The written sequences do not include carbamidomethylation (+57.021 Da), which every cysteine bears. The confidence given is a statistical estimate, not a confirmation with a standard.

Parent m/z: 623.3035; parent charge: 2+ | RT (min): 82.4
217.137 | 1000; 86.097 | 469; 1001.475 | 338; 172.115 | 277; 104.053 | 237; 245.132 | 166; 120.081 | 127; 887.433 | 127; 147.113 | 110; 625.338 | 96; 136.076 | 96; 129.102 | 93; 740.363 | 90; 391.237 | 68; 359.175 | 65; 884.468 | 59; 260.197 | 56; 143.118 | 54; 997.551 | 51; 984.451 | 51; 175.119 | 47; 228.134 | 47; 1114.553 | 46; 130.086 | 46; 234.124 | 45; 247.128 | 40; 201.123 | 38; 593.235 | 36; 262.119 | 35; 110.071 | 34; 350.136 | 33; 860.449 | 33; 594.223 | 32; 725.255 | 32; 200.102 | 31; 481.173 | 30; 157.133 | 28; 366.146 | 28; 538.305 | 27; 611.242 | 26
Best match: MINFDSFMIK, 99%
Theoretical neutral mass: 1244.5934 Da
Bonds covered: 9 of 9
Protein: Cytochrome c oxidase subunit 2 (cox2, B5T2Z0)
Precursor neutral mass: 1244.592 Da
Ions assigned: L/I immonium = 86.097; M immonium = 104.053; F immonium = 120.081; y1-H2O = 129.102; y1-NH3 = 130.086; y1 = 147.113; a2 = 217.137; internal IN = 228.134; internal NF-CO = 234.124; b2 = 245.132; y2 = 260.197; internal NF = 262.119; internal FDS = 350.136; b3 = 359.175; internal SFM = 366.146; y3 = 391.237; internal DSFM = 481.173; y4 = 538.305; y5 = 625.338; y6 = 740.363; y7 = 887.433; y8-NH3 = 984.451; y8 = 1001.475; y9 = 1114.553

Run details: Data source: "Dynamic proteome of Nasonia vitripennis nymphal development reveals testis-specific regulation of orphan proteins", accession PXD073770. Sample organism: Nasonia vitripennis. Peptides were generated by digestion with trypsin. What were the spectra measured on? Q Exactive HF.